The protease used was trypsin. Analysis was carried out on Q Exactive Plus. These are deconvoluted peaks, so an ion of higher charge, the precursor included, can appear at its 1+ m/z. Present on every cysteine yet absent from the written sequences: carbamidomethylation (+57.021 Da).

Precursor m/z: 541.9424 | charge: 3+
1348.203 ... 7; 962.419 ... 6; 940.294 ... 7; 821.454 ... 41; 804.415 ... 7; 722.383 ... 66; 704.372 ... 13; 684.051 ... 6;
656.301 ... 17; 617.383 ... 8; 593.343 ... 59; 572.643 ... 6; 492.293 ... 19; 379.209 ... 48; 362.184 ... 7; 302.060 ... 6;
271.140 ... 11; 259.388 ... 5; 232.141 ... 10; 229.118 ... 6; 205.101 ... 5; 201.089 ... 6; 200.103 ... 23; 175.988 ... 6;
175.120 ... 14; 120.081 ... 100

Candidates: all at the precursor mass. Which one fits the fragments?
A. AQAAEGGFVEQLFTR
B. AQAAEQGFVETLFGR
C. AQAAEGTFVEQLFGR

Which one? B, AQAAEQGFVETLFGR. Matched b and y ions per candidate: 3 for A, 10 for B and 6 for C.

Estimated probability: 99%
Ion assignments: 120.081 is immonium F; 175.120 is y1; 200.103 is b2; 201.089 is int(AE); 229.118 is int(VE); 232.141 is y2; 271.140 is b3; 362.184 is y3-NH3; 379.209 is y3; 492.293 is y4; 593.343 is y5; 656.301 is b7; 704.372 is y6-H2O; 722.383 is y6; 821.454 is y7